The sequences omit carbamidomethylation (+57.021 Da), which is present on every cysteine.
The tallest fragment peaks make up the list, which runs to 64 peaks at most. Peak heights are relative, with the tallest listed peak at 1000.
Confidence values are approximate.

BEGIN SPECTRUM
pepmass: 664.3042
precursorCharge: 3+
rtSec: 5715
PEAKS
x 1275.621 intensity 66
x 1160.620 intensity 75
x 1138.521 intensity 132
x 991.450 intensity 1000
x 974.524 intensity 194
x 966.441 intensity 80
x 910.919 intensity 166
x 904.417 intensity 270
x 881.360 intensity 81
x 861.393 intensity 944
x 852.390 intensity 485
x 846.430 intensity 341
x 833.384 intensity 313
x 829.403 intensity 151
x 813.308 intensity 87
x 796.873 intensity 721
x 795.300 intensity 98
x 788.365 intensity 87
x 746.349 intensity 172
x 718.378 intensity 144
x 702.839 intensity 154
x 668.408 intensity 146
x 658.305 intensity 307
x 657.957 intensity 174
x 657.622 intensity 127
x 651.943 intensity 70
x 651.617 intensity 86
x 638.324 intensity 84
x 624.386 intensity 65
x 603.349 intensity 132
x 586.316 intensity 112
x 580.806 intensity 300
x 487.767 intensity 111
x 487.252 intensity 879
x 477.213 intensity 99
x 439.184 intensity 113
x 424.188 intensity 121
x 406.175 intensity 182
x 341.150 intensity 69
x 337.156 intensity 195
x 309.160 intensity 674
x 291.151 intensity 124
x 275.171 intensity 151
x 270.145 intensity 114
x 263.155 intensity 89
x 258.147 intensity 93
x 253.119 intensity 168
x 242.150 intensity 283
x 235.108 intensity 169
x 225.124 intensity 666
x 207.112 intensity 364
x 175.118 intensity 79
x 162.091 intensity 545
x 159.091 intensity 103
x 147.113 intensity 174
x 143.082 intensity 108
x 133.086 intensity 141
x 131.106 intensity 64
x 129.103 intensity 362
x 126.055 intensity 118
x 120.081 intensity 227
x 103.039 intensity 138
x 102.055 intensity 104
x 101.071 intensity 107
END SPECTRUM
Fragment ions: y1 +K 147.113; y2 +Q 275.171; y5 +SQL 603.349; y6 +D 718.378; y7 +Q 846.430; y8 +K 974.524; y8++ 487.767; y9 +W 1160.620; y9++ 580.806; y10 +D 1275.621; y10++ 638.324; y11++ +E 702.839; y13++ +GM 796.873; y14++ +E 861.393; y15++ +V 910.919; b2 +[Acetyl]-QV 270.145; y1-H2O 129.103; y2-NH3 258.147; y5-NH3 586.316; y7-NH3 829.403; y13-NH3++ 788.365; y14-H2O++ 852.390; b2-NH3 253.119; b4-NH3 439.184; b7-H2O 813.308; a1 143.082; a2 242.150; p-H2O+++ 658.305; immonium Q 101.071; immonium E 102.055; immonium W 159.091
Best match: [Acetyl]-QVEGMEDWKQDSQLQK
Chance of being right: 90%
Lower-ranked matches: none
Elemental formula: C84H131N23O31S
Explained intensity: 46%
Protein match: Zinc-alpha-2-glycoprotein (AZGP1, P25311)
Position in protein: 76-91
Protein's organism: Homo sapiens
Neutral mass: 1989.891 Da
Order not shown by the fragments: G4-M5, S12-L14

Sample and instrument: The sample was sourced from Homo sapiens. The protease used was trypsin. The experiment used HCD for fragmentation.